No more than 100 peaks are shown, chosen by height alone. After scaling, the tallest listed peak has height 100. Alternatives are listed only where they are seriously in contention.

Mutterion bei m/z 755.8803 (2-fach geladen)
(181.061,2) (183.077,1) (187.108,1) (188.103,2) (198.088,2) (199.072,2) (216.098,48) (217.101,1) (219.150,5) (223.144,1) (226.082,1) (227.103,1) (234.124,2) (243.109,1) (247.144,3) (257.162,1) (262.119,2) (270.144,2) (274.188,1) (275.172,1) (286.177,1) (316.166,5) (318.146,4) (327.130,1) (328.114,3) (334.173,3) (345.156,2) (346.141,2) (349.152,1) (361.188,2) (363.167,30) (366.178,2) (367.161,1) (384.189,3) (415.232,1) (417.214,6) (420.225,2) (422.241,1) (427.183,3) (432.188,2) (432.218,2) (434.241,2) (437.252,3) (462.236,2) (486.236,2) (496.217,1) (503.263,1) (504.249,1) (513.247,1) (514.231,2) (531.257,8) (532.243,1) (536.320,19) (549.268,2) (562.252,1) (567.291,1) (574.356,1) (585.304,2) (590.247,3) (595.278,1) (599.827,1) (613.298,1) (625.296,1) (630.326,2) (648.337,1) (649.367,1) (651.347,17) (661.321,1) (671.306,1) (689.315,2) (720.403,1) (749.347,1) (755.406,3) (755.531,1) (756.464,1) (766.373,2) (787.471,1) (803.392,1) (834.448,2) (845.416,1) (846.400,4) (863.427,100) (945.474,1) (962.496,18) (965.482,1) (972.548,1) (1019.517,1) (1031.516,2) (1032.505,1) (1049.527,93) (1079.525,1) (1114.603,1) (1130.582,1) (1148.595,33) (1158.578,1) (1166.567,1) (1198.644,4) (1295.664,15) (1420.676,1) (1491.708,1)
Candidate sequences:
1) TNFVSVPDDVYVR - almost certain
PTMs: none | Formula: C68H103N17O22 | Theoretical neutral mass: 1509.7464 Da | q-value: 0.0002 | Protein match: Acetyl-CoA carboxylase, mitochondrial (HFA1, P32874) | Taxon: Saccharomyces cerevisiae | Measured neutral mass: 1509.746 Da | Stretches of unproven order: T1-N2, V12-R13
Matched peaks: {"863.427": "y7", "1049.527": "y9", "216.098": "b2", "1148.595": "y10", "363.167": "b3", "536.320": "y4", "962.496": "y8", "651.347": "y5", "1295.664": "y11", "531.257": "b5-H2O", "219.150": "FV-CO internal", "846.400": "y7-NH3", "328.114": "PDD internal", "427.183": "VPDD internal", "590.247": "PDDVY internal", "247.144": "FV internal", "437.252": "y3", "766.373": "y6", "462.236": "b4", "262.119": "NF internal", "199.072": "b2-NH3", "1031.516": "y9-H2O", "549.268": "b5", "188.103": "a2", "234.124": "NF-CO internal", "361.188": "NFV internal", "345.156": "b3-H2O", "434.241": "a4", "346.141": "b3-NH3", "198.088": "b2-H2O", "630.326": "b6-H2O", "420.225": "y3-NH3", "689.315": "PDDVYV internal", "432.218": "y7 2+", "532.243": "b5-NH3", "1130.582": "y10-H2O", "274.188": "y2", "187.108": "VS internal", "286.177": "VSV internal", "257.162": "y2-NH3", "749.347": "y6-NH3", "217.101": "b2 13C", "1032.505": "y9-NH3", "648.337": "b6", "845.416": "y7-H2O", "945.474": "y8-NH3"}

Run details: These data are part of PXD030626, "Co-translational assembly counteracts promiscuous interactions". The material is from Saccharomyces cerevisiae. Experimental condition: material: affinity pull-down eluate. Digestion protease: trypsin. Mass spectrometer used: Orbitrap Fusion Lumos. Charge deconvolution was applied to those fragments whose charge was readable.